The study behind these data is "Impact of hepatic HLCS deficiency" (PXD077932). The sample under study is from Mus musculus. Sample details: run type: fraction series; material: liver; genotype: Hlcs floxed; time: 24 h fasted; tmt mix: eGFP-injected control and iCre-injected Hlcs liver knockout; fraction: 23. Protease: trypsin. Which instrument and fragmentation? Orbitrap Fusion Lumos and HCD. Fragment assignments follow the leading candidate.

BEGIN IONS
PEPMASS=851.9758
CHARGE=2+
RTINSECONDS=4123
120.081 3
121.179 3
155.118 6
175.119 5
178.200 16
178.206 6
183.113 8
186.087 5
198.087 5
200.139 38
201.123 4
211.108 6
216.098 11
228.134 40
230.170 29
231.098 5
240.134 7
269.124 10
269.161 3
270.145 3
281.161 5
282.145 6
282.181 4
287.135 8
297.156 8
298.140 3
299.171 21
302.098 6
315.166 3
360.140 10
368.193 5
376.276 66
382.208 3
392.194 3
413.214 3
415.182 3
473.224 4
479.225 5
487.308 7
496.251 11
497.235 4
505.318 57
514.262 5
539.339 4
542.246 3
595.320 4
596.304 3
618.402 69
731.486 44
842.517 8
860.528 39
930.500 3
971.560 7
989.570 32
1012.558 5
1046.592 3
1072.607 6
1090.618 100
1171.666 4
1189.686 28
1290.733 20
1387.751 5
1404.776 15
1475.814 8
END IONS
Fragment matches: 183.113 [int TV-H2O], 186.087 [int AN], 198.087 [int NT-H2O], 200.139 [a2], 201.123 [int TV], 211.108 [b2-NH3], 216.098 [int NT], 228.134 [b2], 230.170 [whole tag], 231.098 [int TE], 269.124 [int ANT-H2O], 281.161 [b3-H2O], 282.145 [b3-NH3], 287.135 [int ANT], 297.156 [int NTV-H2O], 299.171 [b3], 315.166 [int NTV], 360.140 [int TEE], 376.276 [y1], 413.214 [b4], 473.224 [int TEEI], 487.308 [y2-H2O], 496.251 [b5-H2O], 497.235 [b5-NH3], 505.318 [y2], 514.262 [b5], 595.320 [b6-H2O], 596.304 [b6-NH3], 618.402 [y3], 731.486 [y4], 842.517 [y5-H2O], 860.528 [y5], 971.560 [y6-H2O], 989.570 [y6], 1072.607 [y7-H2O], 1090.618 [y7], 1171.666 [y8-H2O], 1189.686 [y8], 1290.733 [y9], 1387.751 [y10-NH3], 1404.776 [y10], 1475.814 [y11]
Leading candidate: NLANTVTEEILEK[TMT6plex]
Estimated probability: 0.99
Chemical formula: C71[13C]4H128N17[15N]O26
Monoisotopic mass: 1701.9352 Da
Share of listed intensity explained: 88%
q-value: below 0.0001
Organism: Mus musculus